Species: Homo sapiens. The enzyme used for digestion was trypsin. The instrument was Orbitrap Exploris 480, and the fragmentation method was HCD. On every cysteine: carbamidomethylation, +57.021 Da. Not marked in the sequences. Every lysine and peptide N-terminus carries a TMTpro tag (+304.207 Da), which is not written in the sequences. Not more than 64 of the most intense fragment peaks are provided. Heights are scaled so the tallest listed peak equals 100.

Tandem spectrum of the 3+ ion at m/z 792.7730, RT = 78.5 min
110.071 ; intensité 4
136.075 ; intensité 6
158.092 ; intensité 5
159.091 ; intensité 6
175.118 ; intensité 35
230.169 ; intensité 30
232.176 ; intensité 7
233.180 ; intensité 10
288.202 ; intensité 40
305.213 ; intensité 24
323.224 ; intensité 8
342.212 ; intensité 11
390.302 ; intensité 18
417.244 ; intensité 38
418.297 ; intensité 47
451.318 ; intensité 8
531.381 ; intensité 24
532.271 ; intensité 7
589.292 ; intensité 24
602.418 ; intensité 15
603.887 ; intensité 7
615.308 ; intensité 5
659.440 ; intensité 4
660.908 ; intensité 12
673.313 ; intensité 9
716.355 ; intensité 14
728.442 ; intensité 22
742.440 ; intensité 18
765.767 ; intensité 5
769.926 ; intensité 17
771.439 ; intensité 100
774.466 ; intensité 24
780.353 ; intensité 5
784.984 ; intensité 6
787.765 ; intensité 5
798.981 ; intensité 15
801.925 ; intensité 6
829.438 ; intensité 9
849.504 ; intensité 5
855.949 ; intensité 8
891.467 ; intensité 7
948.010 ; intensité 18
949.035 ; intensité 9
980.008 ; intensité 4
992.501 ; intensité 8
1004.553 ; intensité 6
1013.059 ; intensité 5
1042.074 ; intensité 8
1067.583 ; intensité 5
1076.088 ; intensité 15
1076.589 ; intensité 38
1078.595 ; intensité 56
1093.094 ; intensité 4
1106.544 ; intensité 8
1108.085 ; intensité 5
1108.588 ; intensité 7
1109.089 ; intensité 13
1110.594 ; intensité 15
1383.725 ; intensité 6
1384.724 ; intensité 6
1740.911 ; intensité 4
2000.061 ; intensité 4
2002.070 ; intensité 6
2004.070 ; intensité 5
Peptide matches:
1. ILAGDKNYITM(+15.99)DELR - 99%
Modifications: oxidation on M11; Chemical formula: C92[13C]14H176N22[15N]4O32S; Theoretical neutral mass: 2375.3016 Da; Explained intensity: 59%; Bonds covered: 14 of 14; Organism: Homo sapiens
Fragment matches:
136.075 Y immonium
158.092 y1-17
175.118 y1
288.202 y2
305.213 cleaved tag
390.302 a1
417.244 y3
418.297 b1
531.381 b2
532.271 y4
602.418 b3
603.887 b6^2
615.308 y5-64
659.440 b4
660.908 b7^2
716.355 y6-64
742.440 b8^2
769.926 y10-64^2
771.439 parent-64^3
774.466 b5
780.353 y6
798.981 b9^2
801.925 y10^2
829.438 y7-64
849.504 b10^2
948.010 y14-64^2
980.008 y14^2
992.501 y8-64
1093.094 b14-17^2
1106.544 y9-64